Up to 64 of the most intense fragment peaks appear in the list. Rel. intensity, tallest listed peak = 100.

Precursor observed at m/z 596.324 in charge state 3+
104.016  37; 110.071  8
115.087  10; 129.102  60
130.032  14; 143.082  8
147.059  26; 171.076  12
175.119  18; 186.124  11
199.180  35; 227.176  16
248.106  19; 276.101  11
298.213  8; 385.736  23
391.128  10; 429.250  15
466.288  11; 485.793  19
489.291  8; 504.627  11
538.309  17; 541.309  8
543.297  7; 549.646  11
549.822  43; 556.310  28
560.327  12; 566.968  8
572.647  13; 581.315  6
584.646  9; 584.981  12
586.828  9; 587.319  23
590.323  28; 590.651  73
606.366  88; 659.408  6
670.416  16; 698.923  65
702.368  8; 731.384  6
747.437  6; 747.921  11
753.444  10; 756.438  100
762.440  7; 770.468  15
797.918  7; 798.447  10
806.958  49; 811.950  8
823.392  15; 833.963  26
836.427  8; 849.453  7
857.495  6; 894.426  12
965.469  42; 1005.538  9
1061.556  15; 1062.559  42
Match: C[+71.0371]TDGKLQLSPIAGTRR [probable]
Modified residues: propionamide on C1 | Formula: C74H131N25O24S | Matched intensity: 58% | Cleavages seen: 12 of 15 | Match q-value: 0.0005 | From protein: Anthranilate synthase (Amuc_1531, B2ULG5) | Taxon: Akkermansia muciniphila | Measured neutral mass: 1785.950 Da
Peak assignments:
104.016  37 = ?; 110.071  8 = ?
115.087  10 = ?; 129.102  60 = ?
130.032  14 = ?; 143.082  8 = ?
147.059  26 = a1; 171.076  12 = ?
175.119  18 = y1; 186.124  11 = internal GK
199.180  35 = ?; 227.176  16 = ?
248.106  19 = a2; 276.101  11 = b2
298.213  8 = ?; 385.736  23 = y7++
391.128  10 = b3; 429.250  15 = y8++
466.288  11 = y13+++; 485.793  19 = y9++
489.291  8 = y4; 504.627  11 = y14+++
538.309  17 = y15+++; 541.309  8 = y10-NH3++
543.297  7 = y5-NH3; 549.646  11 = ?
549.822  43 = y10++; 556.310  28 = ?
560.327  12 = y5; 566.968  8 = ?
572.647  13 = ?; 581.315  6 = ?
584.646  9 = ?; 584.981  12 = ?
586.828  9 = ?; 587.319  23 = ?
590.323  28 = prec-H2O+++; 590.651  73 = prec-NH3+++
606.366  88 = y11++; 659.408  6 = ?
670.416  16 = y12++; 698.923  65 = y13++
702.368  8 = ?; 731.384  6 = ?
747.437  6 = y14-H2O++; 747.921  11 = y14-NH3++
753.444  10 = y7-NH3; 756.438  100 = y14++
762.440  7 = ?; 770.468  15 = y7
797.918  7 = b15-H2O++; 798.447  10 = y15-NH3++
806.958  49 = y15++; 811.950  8 = ?
823.392  15 = ?; 833.963  26 = ?
836.427  8 = ?; 849.453  7 = ?
857.495  6 = y8; 894.426  12 = ?
965.469  42 = ?; 1005.538  9 = ?
1061.556  15 = ?; 1062.559  42 = ?

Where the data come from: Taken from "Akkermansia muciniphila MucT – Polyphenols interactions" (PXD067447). The sample under study is from Akkermansia muciniphila ATCC BAA-835. Sample details: strain: MucT (ATCC BAA-835); material: cells; medium: basal medium; treatment: vehicle control; time: 12 h. enzyme=trypsin. Setup: Orbitrap Exploris 480, HCD.